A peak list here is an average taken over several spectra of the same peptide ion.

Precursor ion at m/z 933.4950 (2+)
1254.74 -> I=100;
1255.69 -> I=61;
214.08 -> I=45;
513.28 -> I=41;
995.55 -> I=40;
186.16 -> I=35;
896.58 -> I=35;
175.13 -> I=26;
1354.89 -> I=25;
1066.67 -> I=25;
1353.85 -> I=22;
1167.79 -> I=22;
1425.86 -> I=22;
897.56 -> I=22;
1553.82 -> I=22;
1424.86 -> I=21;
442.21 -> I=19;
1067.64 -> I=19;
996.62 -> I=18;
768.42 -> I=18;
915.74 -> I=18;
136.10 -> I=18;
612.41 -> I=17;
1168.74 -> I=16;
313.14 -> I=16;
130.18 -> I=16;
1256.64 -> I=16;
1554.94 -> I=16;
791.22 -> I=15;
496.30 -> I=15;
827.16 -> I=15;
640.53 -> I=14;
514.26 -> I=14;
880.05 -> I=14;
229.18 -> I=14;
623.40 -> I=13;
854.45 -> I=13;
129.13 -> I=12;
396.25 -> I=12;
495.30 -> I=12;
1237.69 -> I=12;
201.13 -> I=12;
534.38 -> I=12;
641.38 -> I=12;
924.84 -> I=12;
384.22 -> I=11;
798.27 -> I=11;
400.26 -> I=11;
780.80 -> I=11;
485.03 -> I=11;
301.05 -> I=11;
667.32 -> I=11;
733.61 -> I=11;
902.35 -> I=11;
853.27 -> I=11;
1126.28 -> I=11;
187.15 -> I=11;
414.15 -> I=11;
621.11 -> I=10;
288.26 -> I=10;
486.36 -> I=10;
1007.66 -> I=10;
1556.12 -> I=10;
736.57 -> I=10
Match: NVVEAVSTAVQQSQHLR (prob. 99%)
Modifications: none
Elemental formula: C78H132N26O27
Monoisotopic mass: 1864.9755 Da
Stretches of unproven order: N1-V2, S13-H15
Explained peaks: 175.13 = y1; 186.16 = a2; 214.08 = b2; 288.26 = y2; 313.14 = b3; 414.15 = a4; 442.21 = b4; 495.30 = b5-H2O; 496.30 = b5-NH3; 513.28 = b5; 514.26 = b5 13C; 612.41 = b6; 623.40 = y5-NH3; 640.53 = y5; 768.42 = y6; 827.16 = y15^2; 854.45 = b9-NH3; 896.58 = y7; 897.56 = y7 13C; 924.84 = prec-H2O^2; 995.55 = y8; 996.62 = y8 13C; 1066.67 = y9; 1067.64 = y9 13C; 1167.79 = y10; 1168.74 = y10 13C; 1237.69 = y11-NH3; 1254.74 = y11; 1255.69 = y11 13C; 1353.85 = y12; 1424.86 = y13; 1425.86 = y13 13C; 1553.82 = y14; 1554.94 = y14 13C

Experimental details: The biological material was derived from Zea mays. Fragmentation | HCD. Low-resolution MS/MS; allow 0.5 m/z on fragment masses.